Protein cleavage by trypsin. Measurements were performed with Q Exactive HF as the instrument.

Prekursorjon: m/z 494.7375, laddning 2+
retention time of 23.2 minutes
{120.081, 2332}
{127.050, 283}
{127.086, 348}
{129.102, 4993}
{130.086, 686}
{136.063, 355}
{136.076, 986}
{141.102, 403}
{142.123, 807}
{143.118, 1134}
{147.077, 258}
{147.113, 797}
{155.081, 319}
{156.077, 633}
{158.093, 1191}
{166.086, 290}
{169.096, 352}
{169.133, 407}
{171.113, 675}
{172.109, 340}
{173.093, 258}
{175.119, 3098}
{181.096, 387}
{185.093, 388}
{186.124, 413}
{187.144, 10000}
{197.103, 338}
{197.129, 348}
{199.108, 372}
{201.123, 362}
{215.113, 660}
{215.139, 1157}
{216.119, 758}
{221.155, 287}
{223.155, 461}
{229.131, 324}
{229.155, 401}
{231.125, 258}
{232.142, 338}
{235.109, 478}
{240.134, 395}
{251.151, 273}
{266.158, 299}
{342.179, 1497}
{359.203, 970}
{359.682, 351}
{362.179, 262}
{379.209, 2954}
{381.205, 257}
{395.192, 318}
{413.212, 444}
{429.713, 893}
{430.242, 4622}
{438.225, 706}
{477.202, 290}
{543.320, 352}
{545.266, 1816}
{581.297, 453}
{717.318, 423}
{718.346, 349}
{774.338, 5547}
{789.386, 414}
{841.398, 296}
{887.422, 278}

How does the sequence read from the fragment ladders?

The precursor has m/z 494.7375 and charge 2+, which gives a neutral mass of 987.460 Da.

Beginning at water plus a proton (19.018), read the y ions from the C-terminus:
y1 175.119: +156.101 = R
y3 359.203: +184.084 = maybe P + S; order not shown
y4 430.242: +71.039 = A
y5 545.266: +115.024 = D
y7 717.318: +172.052 = maybe D + G; order not shown
y8 774.338: +57.020 = G
y9 887.422: +113.084 = L/I
Gap from the last y ion to MH+: 101.05 = T

Together the steps give TLG<gap 172.052>DA<gap 184.084>R, with each open stretch written as its mass. Leu and Ile weigh the same, so both are written L.

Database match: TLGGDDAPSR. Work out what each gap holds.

172.052 Da is GD, whose residues add up to 172.048.
184.084 Da is PS, whose residues add up to 184.085.
Peptide mass: 987.462 Da (calculated).

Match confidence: high
Explained peaks: y_1 at 175.119, y_3 at 359.203, y_4 at 430.242, y_5 at 545.266, y_7 at 717.318, y_8 at 774.338, y_9 at 887.422, b_2 at 215.139, y_1-NH3 at 158.093, y_3-NH3 at 342.179, y_4-NH3 at 413.212, b_2-H2O at 197.129, a_2 at 187.144, internal AP-CO at 141.102, internal LG-CO at 143.118, internal AP at 169.096, internal LG at 171.113, internal PS at 185.093